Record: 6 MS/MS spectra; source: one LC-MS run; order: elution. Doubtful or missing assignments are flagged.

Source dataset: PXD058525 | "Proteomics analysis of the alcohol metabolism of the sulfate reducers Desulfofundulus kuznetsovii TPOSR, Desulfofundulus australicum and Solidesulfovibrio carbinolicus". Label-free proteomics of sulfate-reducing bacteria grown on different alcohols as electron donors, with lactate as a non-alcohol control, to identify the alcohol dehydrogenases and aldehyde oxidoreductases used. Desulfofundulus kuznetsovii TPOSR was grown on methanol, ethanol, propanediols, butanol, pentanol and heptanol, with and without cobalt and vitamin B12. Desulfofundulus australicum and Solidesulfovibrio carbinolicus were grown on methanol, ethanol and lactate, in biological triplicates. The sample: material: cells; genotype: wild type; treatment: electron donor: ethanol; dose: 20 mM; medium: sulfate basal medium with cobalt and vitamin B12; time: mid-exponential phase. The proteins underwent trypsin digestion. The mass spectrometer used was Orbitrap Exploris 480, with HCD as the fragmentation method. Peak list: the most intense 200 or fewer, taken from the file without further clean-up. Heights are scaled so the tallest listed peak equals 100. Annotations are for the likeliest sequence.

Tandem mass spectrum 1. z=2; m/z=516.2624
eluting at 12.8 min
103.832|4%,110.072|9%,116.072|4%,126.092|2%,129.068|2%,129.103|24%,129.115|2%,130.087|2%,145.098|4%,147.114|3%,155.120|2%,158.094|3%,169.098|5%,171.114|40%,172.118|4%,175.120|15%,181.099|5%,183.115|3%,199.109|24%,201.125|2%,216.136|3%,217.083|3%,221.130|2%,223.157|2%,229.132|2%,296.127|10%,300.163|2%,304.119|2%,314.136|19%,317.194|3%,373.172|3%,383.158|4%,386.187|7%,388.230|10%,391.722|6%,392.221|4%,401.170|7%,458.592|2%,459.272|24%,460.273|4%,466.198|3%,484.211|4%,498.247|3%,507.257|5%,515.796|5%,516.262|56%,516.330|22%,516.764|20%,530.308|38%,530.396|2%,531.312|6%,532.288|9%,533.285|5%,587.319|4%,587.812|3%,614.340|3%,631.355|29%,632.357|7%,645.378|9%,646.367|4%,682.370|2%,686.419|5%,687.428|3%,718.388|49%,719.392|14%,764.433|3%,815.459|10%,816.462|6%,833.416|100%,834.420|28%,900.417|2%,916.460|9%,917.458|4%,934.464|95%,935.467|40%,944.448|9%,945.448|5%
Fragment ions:
| m/z | ion |
|---|---|
| 129.12 | imm(R) |
| 158.09 | y1-NH3+ |
| 171.11 | a2+ |
| 172.12 | a2+ isotope |
| 175.12 | y1+ |
| 181.10 | b2-H2O+ |
| 199.11 | b2+ |
| 217.08 | internal TD |
| 229.13 | y2-NH3+ |
| 296.13 | b3-H2O+ |
| 314.14 | b3+ |
| 317.19 | y3+ |
| 373.17 | a4+ |
| 383.16 | b4-H2O+ |
| 388.23 | y4+ |
| 401.17 | b4+ |
| 459.27 | y5+ |
| 460.27 | y5+ isotope |
| 484.21 | b5-H2O+ |
| 507.26 | parent-H2O++ |
| 516.26 | parent++ |
| 516.76 | parent++ isotope |
| 530.31 | y6+ |
| 531.31 | y6+ isotope |
| 631.36 | y7+ |
| 632.36 | y7+ isotope |
| 718.39 | y8+ |
| 719.39 | y8+ isotope |
| 833.42 | y9+ |
| 834.42 | y9+ isotope |
| 916.46 | y10-H2O+ |
| 917.46 | y10-H2O+ isotope |
| 934.46 | y10+ |
| 935.47 | y10+ isotope |
Best hit: PTDSTAAAAAR 0.99
Monoisotopic mass: 1030.5043 Da | Precursor error: +5.7 ppm | Order not shown by the fragments: none

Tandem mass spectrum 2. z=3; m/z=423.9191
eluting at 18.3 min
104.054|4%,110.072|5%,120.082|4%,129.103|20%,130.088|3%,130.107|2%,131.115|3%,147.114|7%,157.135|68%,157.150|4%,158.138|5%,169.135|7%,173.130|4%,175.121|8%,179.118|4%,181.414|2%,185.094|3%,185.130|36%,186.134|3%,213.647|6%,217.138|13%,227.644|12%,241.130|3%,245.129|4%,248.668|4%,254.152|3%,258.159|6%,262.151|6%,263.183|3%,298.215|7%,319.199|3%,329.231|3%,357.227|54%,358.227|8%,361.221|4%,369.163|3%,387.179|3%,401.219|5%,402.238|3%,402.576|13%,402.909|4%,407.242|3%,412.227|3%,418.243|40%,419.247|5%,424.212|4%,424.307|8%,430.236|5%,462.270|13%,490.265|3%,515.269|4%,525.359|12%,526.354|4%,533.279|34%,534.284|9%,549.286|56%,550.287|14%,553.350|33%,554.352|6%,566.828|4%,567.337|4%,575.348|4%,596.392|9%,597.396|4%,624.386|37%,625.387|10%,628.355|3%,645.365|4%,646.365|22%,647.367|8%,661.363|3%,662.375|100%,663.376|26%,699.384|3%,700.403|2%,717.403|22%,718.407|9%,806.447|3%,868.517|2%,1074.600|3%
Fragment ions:
| m/z | ion |
|---|---|
| 104.05 | imm(M) |
| 129.10 | y1-H2O+ |
| 130.09 | y1-NH3+ |
| 130.11 | y1-H2O+ isotope |
| 147.11 | y1+ |
| 179.12 | b3++ |
| 227.64 | b4++ |
| 241.13 | b2-NH3+ |
| 258.16 | b2+ |
| 319.20 | y3+ |
| 329.23 | a3+ |
| 357.23 | b3+ |
| 358.23 | b3+ isotope |
| 402.24 | y4+ |
| 418.24 | parent-NH3+++ |
| 515.27 | y5-H2O+ |
| 525.36 | a5+ |
| 533.28 | y5+ |
| 534.28 | y5+ isotope |
| 553.35 | b5+ |
| 554.35 | b5+ isotope |
| 596.39 | a6+ |
| 597.40 | a6+ isotope |
| 624.39 | b6+ |
| 625.39 | b6+ isotope |
| 628.36 | y6-H2O+ |
| 646.37 | y6+ |
| 647.37 | y6+ isotope |
| 717.40 | y7+ |
| 718.41 | y7+ isotope |
| 868.52 | b8+ |
Best hit: TRVPVALMT(-h2o)TAK 0.85; alternatively TRVPVALMTT(-h2o)AK 0.05
Too few site-determining ions to place the modification firmly.
Monoisotopic mass: 1268.7275 Da | Precursor error: +6.3 ppm | Order not shown by the fragments: T1-R2, T10-A11

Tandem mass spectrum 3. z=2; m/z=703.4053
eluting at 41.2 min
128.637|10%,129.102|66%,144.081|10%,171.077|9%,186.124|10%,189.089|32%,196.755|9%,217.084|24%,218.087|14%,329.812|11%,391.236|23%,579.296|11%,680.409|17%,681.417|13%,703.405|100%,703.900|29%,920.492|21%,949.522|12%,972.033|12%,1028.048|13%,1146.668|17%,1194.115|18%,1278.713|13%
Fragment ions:
| m/z | ion |
|---|---|
| 129.10 | y1-H2O+ |
| 391.24 | y3+ |
| 579.30 | y5+ |
| 703.41 | parent++ |
| 920.49 | y8+ |
| 1146.67 | y10+ |
Best hit: KMLLDLLGMPFK 0.90
Monoisotopic mass: 1404.7873 Da | Precursor error: +6.2 ppm | Order not shown by the fragments: K1-M2, D5-L7, G8-M9, P10-K12

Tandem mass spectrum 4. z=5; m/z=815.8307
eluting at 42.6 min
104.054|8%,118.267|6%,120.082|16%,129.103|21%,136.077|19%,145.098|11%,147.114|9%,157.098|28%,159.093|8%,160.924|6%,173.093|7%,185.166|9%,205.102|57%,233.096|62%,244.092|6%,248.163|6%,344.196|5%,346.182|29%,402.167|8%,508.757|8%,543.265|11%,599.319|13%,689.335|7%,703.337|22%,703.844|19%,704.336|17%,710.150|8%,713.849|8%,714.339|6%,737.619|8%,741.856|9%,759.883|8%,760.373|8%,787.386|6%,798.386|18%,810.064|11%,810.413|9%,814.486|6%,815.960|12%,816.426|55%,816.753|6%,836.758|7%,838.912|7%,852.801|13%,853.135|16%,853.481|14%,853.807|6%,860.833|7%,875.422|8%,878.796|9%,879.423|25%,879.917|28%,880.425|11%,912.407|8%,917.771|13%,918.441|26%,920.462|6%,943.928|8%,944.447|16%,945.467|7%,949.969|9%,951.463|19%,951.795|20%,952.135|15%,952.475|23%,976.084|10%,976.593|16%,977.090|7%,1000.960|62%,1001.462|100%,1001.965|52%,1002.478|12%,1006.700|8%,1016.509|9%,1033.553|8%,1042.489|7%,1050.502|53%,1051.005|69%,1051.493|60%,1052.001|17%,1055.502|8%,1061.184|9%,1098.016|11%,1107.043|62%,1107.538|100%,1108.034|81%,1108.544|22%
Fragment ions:
| m/z | ion |
|---|---|
| 104.05 | imm(M) |
| 129.10 | y1-H2O+ |
| 136.08 | imm(Y) |
| 147.11 | y1+ |
| 159.09 | imm(W) |
| 508.76 | b9++ |
| 703.34 | b12++ |
| 703.84 | b12++ isotope |
| 759.88 | b13++ |
| 852.80 | y23+++ |
| 853.14 | y23+++ isotope |
| 945.47 | b8+ |
| 976.08 | y18++ |
| 976.59 | y18++ isotope |
| 977.09 | y18++ 2nd isotope |
| 1016.51 | b9+ |
Best hit: LHTHIPMDAPYEIPTEYDPNLALAIIWGKDLAEAKK at M+1 0.45; alternatively another sequence or form 0.55

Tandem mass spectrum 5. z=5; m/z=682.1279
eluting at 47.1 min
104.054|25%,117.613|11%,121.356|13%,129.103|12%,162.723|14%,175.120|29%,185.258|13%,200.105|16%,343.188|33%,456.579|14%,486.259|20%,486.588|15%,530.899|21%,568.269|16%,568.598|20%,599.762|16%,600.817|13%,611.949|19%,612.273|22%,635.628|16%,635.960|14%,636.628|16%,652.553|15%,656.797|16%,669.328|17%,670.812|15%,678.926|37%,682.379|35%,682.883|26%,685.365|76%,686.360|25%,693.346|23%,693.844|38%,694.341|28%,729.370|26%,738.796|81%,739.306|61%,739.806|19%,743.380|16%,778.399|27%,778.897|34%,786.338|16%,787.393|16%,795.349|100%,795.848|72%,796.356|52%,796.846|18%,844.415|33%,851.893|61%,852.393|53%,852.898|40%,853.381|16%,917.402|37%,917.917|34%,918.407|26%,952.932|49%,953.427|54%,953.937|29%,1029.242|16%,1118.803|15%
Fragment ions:
| m/z | ion |
|---|---|
| 104.05 | imm(M) |
| 175.12 | y1+ |
| 200.11 | b2+ |
| 343.19 | y6++ |
| 486.26 | b8-H2O++ |
| 600.82 | b10-NH3++ |
| 685.37 | y6+ |
| 693.35 | b12-H2O++ |
| 693.84 | b12-NH3++ |
| 694.34 | b12-NH3++ isotope |
| 738.80 | y12++ |
| 743.38 | b13-NH3++ |
| 778.40 | b14-H2O++ |
| 778.90 | b14-NH3++ |
| 786.34 | y13-H2O++ |
| 787.39 | b14++ |
| 795.35 | y13++ |
| 795.85 | y13++ isotope |
| 796.36 | y13++ 2nd isotope |
| 844.42 | b15-NH3++ |
| 851.89 | y14++ |
| 852.39 | y14++ isotope |
| 852.90 | y14++ 2nd isotope |
| 917.40 | y15++ |
| 952.93 | y16++ |
| 953.43 | y16++ isotope |
| 953.94 | y16++ 2nd isotope |
Best hit: QANYVREKLDDAVAMIIYDNMMVPGINER and a calcium ion in place of two protons (+37.947 Da), position not fixed by the fragments 0.40; alternatively another sequence or form 0.60

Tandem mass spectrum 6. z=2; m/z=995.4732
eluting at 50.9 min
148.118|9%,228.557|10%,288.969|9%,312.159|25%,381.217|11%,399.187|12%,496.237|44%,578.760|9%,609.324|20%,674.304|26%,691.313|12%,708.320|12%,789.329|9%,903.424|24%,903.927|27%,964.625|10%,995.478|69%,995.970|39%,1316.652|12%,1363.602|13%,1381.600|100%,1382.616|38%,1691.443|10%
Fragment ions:
| m/z | ion |
|---|---|
| 312.16 | internal PVD |
| 381.22 | b4+ |
| 399.19 | internal SPVD |
| 496.24 | b5+ |
| 609.32 | b6+ |
| 674.30 | y6+ |
| 691.31 | y13++ |
| 789.33 | y7+ |
| 903.42 | y17++ |
| 903.93 | y17++ isotope |
| 1316.65 | b13+ |
| 1363.60 | y13-H2O+ |
| 1381.60 | y13+ |
Best hit: PSPVDIPAMVGHDPDDAEK 0.90
Monoisotopic mass: 1988.9150 Da | Precursor error: +8.5 ppm | Order not shown by the fragments: P1-S2, P3-V4, P7-H12, P14-K19